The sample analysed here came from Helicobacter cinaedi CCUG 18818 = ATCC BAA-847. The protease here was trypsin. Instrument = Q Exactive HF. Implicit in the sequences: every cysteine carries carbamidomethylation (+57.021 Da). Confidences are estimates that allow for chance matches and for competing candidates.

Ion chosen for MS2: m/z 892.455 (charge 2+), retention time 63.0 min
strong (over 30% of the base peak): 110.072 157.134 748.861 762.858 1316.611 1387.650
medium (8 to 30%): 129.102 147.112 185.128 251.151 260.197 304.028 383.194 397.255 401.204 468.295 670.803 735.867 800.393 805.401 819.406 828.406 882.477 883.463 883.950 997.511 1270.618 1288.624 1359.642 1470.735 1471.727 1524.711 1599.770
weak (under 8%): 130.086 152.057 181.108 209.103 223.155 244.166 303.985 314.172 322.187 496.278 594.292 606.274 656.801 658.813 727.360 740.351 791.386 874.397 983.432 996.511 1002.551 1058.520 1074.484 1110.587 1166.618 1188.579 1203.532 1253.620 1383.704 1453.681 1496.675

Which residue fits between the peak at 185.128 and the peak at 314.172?
With a residue mass of 129.043, glutamate (E) matches the gap of 129.044.

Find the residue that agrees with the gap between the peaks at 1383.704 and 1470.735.
A gap of 87.031 fits serine (S), residue mass 87.032.

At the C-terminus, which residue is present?
Lysine, i.e. K.

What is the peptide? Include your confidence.
AIESLCLDREEAHLK
Chance of being right: 99%

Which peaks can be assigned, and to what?
y1 147.112; y2 260.197; y3 397.255; y4 468.295; y7 882.477; y8 997.511; y9 1110.587; y10 1270.618; y11 1383.704; y12 1470.735; y12 2+ 735.867; y13 1599.770; y13 2+ 800.393; b2 185.128; b3 314.172; b4 401.204; b9 1058.520; b10 2+ 594.292; b11 1316.611; b11 2+ 658.813; b12 1387.650; b13 1524.711; b13 2+ 762.858; b14 2+ 819.406; y1-H2O 129.102; y1-NH3 130.086; y12-NH3 2+ 727.360; y13-H2O 2+ 791.386; b4-H2O 383.194; b5-H2O 496.278; a2 157.134; a11 1288.624; parent-NH3 2+ 883.950; int(AH-CO) 181.108; int(AH) 209.103; int(HL-CO) 223.155; int(HL) 251.151; int(AHL) 322.187; imm. H 110.072; y12 13C 1471.727